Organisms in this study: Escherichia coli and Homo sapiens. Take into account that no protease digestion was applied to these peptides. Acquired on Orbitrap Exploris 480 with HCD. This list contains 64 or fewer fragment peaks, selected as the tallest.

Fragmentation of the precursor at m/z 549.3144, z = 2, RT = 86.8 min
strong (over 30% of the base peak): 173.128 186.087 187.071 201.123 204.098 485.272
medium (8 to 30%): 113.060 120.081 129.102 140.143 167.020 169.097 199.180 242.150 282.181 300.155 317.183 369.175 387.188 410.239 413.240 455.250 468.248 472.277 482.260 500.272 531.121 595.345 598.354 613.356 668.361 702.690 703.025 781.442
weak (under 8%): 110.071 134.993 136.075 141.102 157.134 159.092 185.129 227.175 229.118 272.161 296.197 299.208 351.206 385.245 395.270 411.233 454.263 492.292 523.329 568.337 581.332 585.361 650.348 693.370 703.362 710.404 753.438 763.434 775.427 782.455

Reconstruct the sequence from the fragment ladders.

Neutral precursor mass: 1096.614 Da, from m/z 549.3144 at charge 2+.

From a start of water plus a proton (19.018), the y ions read from the C-terminal end:
y2 204.098: +185.080 = maybe A + N, or G + Q; order not shown
y3 317.183: +113.085 = L/I
y5 485.272: +168.089 = maybe A + P; order not shown
y6 598.354: +113.082 = L/I
Between the last y ion and the whole peptide (MH+): 499.27 = a gap of unknown composition

b series read N-terminus first; origin at a proton (1.007):
b2 201.123: +200.116 = maybe L/I + S, or T + V; order not shown
b3 272.161: +71.038 = A
b4 387.188: +115.027 = D
b5 500.272: +113.084 = L/I
b6 613.356: +113.084 = L/I
b7 710.404: +97.048 = P
b8 781.442: +71.038 = A
Difference between MH+ less water and the last b ion: 298.17 = a gap of unknown composition

Result: (200.116 Da)ADLLPAL(185.080 Da), incomplete where a mass is shown. Each L may be isoleucine.

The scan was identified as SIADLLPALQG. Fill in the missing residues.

The gap of 200.116 is SI, calculated 200.116.
The gap of 185.080 is QG, calculated 185.080.
Its calculated mass is 1096.613 Da, and the precursor gives 1096.614.

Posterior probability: 0.99
Labelled peaks:
ion	m/z
int. PA-CO	141.102
int. IA-CO	157.134
int. PA	169.097
a2	173.128
int. IA	185.129
y2-H2O	186.087
y2-NH3	187.071
int. LL-CO	199.180
b2	201.123
y2	204.098
int. LL	227.175
int. DL	229.118
int. LQ	242.150
b3	272.161
int. LPA	282.181
y3-NH3	300.155
y3	317.183
b4-H2O	369.175
b4	387.188
int. PALQ	410.239
int. IADL	413.240
y5-NH3	468.248
a5	472.277
b5-H2O	482.260
y5	485.272
b5	500.272
y6-NH3	581.332
a6	585.361
b6-H2O	595.345
y6	598.354
b6	613.356
b7	710.404
b8-H2O	763.434
b8	781.442